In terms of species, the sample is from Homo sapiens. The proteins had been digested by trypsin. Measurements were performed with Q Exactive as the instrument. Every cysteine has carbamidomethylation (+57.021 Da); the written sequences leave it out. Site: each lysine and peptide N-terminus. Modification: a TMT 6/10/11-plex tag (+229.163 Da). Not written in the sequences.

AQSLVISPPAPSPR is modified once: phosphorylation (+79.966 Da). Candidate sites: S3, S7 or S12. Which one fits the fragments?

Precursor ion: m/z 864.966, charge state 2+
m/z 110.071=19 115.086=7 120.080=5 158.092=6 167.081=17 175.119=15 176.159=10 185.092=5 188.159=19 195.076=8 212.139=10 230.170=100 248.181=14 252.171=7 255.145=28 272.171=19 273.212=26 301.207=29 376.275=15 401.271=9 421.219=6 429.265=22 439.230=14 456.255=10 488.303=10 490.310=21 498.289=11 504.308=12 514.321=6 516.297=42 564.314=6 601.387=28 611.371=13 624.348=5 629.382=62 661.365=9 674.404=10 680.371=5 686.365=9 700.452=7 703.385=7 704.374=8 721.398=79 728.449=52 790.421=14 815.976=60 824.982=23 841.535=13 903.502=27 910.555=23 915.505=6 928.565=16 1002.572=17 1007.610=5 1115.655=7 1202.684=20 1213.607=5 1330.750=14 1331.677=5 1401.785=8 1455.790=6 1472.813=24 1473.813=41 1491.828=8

The site that agrees with b3 at 516.297, b4 at 629.382 and b5 at 728.449 is S7 and not S3. Fits S7, not S12: y4 at 456.255, y6 at 624.348 and y7 at 721.398. Position of the modification: S7. Written out: AQSLVIS[Phospho]PPAPSPR.

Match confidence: near certain, 99%
Peak annotations: 175.119 y1, 272.171 y2, 456.255 y4, 624.348 y6, 721.398 y7, 301.207 b1, 429.265 b2, 516.297 b3, 629.382 b4, 728.449 b5, 841.535 b6, 158.092 y1-NH3, 255.145 y2-NH3, 439.230 y4-NH3, 703.385 y7-H2O, 704.374 y7-NH3, 790.421 y8-H3PO4, 903.502 y9-H3PO4, 1002.572 y10-H3PO4, 1115.655 y11-H3PO4, 1202.684 y12-H3PO4, 1330.750 y13-H3PO4, 498.289 b3-H2O, 611.371 b4-H2O, 910.555 b7-H3PO4, 1007.610 b8-H3PO4, 273.212 a1, 401.271 a2, 488.303 a3, 601.387 a4, 700.452 a5, 815.976 parent-H3PO4++, 167.081 PS-H2O internal, 185.092 PS internal, 230.170 cleaved tag